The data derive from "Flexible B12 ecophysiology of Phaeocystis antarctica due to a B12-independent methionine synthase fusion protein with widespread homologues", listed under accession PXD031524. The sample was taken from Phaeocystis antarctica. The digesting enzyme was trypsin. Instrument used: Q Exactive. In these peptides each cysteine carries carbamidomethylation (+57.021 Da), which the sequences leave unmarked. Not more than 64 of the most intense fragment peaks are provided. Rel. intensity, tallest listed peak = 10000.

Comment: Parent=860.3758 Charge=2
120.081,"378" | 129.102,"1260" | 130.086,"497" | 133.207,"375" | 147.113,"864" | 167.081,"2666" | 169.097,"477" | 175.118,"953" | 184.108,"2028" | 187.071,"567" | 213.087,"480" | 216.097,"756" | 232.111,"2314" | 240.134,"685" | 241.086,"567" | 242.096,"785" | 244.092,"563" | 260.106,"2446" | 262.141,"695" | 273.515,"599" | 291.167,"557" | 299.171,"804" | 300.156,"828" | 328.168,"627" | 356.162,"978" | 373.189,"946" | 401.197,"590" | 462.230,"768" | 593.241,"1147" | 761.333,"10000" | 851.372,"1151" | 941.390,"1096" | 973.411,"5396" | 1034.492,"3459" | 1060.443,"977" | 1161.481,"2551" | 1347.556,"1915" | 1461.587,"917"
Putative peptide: QMLGETSPDPASDEDK
Confidence in the match: very high, 99%
Alternatives: -
PTMs: none
Chemical formula: C69H110N18O31S
Bonds covered: 9 of 15
Protein match: DUF305 domain-containing protein (PANT1444_LOCUS6710, A0A7S0EDW2)
Protein positions: 79-94
Neutral mass: 1718.737 Da
Stretches of unproven order: Q1-M2, G4-E5, P8-D9, P10-A11, S12-E14
Ions assigned: 147.113 [y1], 262.141 [y2], 593.241 [y5], 761.333 [y7], 973.411 [y9], 1060.443 [y10], 1161.481 [y11], 1347.556 [y13], 260.106 [b2], 373.189 [b3], 129.102 [y1-H2O], 130.086 [y1-NH3], 242.096 [b2-H2O], 356.162 [b3-NH3], 232.111 [a2], 851.372 [precursor-H2O++], 169.097 [PA internal], 187.071 [GE internal], 213.087 [PD internal], 300.156 [LGE internal]